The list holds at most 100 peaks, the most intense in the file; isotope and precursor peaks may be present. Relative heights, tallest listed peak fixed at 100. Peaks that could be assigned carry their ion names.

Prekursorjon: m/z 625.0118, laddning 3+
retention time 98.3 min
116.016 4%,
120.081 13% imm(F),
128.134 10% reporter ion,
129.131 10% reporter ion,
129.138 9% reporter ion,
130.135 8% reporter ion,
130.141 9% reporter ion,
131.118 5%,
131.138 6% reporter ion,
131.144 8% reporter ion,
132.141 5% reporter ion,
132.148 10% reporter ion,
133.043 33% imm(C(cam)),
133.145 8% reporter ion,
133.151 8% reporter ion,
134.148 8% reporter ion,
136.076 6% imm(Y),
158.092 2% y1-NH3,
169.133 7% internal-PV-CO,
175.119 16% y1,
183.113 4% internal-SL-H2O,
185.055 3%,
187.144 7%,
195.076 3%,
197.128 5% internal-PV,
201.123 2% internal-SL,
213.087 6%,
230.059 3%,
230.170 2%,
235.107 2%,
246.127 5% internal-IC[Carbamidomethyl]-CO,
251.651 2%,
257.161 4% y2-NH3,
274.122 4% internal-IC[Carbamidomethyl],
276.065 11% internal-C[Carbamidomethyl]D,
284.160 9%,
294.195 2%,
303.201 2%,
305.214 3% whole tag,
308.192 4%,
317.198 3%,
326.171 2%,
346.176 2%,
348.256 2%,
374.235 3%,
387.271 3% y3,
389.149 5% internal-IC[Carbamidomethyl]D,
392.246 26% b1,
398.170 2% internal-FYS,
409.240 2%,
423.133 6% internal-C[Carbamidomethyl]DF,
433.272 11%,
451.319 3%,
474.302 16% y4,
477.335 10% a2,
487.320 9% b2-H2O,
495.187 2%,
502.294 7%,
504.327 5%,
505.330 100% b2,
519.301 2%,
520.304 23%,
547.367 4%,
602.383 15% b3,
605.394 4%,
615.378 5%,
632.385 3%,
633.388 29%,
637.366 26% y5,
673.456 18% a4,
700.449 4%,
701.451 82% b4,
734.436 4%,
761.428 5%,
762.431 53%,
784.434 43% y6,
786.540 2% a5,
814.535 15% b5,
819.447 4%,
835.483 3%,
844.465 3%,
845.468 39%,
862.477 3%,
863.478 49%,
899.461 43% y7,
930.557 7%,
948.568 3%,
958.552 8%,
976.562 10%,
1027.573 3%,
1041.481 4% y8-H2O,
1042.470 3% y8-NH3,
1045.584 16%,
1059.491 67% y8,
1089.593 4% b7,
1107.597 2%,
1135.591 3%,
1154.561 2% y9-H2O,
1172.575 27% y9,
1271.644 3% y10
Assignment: [TMTpro]-SIPVIC[Carbamidomethyl]DFYSLVR 0.99
Share of listed intensity explained: 66%
Bond coverage: 11 of 12
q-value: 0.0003
Source protein: Inactive hydroxysteroid dehydrogenase-like protein 1 (Hsdl1, Q4V8B7)
Protein's organism: Rattus norvegicus
Residues whose order the peaks leave open: L11-V12

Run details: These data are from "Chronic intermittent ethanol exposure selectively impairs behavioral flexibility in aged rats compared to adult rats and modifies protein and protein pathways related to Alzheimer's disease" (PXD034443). Sample species: Rattus norvegicus. Proteins were cut into peptides with trypsin. These spectra were measured on Q Exactive HF.